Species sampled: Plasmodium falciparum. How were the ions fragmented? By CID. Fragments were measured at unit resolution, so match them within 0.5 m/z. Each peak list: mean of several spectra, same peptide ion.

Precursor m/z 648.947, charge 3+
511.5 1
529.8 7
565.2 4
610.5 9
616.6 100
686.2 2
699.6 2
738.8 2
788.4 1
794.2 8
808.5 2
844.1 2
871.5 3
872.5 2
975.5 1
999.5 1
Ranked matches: {"FLPHGDGFVS[Phospho]GGEDGFAR": "90%"}
PTMs: phosphorylation on S10
Elemental formula: C84H118N23O29P
Bond coverage: 3 of 17
Labelled peaks: 565.2 y5; 616.6 prec-H3PO4³⁺; 794.2 y16-H3PO4²⁺ or y15²⁺; 871.5 b8; 872.5 b8 13C; 975.5 y9